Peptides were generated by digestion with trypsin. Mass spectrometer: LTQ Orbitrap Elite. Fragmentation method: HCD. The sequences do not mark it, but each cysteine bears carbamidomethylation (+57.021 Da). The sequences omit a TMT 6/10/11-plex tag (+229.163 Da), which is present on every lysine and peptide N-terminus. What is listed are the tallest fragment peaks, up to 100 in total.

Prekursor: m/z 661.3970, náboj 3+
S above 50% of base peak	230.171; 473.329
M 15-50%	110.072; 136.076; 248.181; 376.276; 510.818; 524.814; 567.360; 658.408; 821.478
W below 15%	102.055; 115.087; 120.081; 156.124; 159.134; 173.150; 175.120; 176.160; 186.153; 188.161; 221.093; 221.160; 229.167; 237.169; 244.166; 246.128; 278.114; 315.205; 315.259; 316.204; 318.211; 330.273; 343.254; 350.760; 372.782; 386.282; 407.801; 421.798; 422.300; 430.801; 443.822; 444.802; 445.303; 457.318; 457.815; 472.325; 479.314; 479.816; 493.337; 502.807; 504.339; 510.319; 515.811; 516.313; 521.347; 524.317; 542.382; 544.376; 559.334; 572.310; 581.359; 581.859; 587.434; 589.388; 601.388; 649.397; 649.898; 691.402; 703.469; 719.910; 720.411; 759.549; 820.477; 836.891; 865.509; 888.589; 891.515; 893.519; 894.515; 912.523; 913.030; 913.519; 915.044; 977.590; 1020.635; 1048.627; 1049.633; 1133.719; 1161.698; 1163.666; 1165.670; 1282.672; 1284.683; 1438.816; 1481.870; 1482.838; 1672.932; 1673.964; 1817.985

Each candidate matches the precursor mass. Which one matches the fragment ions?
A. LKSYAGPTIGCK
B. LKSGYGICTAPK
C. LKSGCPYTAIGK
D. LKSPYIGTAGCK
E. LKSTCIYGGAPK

E, which is LKSTCIYGGAPK.

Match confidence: 99%
Assignments: 230.171 cleaved tag | 473.329 y2 | 524.814 b5++ | 658.408 y5 | 136.076 Y immonium | 376.276 y1 | 821.478 y6 | 601.388 y4 | 720.411 b9++ 13C | 581.859 b6++ 13C | 343.254 b1 | 581.359 b6++ | 444.802 b4++ | 719.910 b9++ | 1020.635 a5 | 1049.633 b5 13C | 315.259 a1 | 278.114 internal-YGG | 1048.627 b5 | 691.402 b8++ | 544.376 y3 | 237.169 y2++ | 820.477 y11++ | 516.313 b5-H2O++ 13C | 350.760 b2++ | 1133.719 a6 | 1438.816 b9 | 888.589 b4 | 759.549 a3 | 1161.698 b6 | 515.811 b5-H2O++ | 1282.672 y10